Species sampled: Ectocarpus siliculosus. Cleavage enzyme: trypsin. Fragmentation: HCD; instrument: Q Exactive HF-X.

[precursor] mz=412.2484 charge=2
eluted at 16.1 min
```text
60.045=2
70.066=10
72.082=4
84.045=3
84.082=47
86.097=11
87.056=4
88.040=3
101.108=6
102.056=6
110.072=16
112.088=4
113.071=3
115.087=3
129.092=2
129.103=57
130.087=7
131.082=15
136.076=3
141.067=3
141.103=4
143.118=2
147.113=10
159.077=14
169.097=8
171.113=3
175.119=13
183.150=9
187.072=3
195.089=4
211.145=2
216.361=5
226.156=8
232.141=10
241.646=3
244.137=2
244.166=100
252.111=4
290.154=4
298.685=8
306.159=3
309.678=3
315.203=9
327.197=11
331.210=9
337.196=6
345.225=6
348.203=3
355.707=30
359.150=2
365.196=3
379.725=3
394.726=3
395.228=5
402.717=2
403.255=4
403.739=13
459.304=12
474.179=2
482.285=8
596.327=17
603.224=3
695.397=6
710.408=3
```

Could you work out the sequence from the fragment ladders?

The neutral mass calculated from the precursor m/z 412.2484 and charge 2+ is 822.482 Da.

y ladder as read from the C-terminus, with water plus a proton (19.018) as the base:
y1 175.119: +156.101 = R
y2 232.141: +57.022 = G
y3 331.210: +99.069 = V
y4 459.304: +128.094 = K
y 710.408: +251.104 = a gap, perhaps H + N
Whole peptide (MH+) minus the last y ion: 113.08 = L/I

From the N-terminus, the b series, with one proton (1.007) as its origin:
b2 171.113: +170.106 = a gap, perhaps A + V, or G + L/I
b4 365.196: +194.083 = a gap, perhaps G + H

b 171.113 plus y 710.408 differs from the neutral mass plus two protons by 57.02 = G

So far the sequence reads LG{194.083}KVGR, with masses in place of the unread parts. I and L are not distinguished.

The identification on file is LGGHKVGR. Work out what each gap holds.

GH weighs 194.080, for the gap of 194.083.
The whole peptide comes to 822.482 Da, against 822.482 measured.

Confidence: 99%
Assigned peaks:
m/z 72.082: Imm-V
m/z 84.082: Imm-K-NH3
m/z 86.097: Imm-L/I
m/z 101.108: Imm-K
m/z 110.072: Imm-H
m/z 112.088: Imm-R-NH3
m/z 143.118: a2
m/z 171.113: b2
m/z 175.119: y1
m/z 232.141: y2
m/z 252.111: internal GGH
m/z 298.685: y5 2+
m/z 327.197: y6 2+
m/z 331.210: y3
m/z 337.196: a4
m/z 355.707: y7 2+
m/z 365.196: b4
m/z 403.739: precursor-NH3 2+
m/z 459.304: y4
m/z 710.408: y7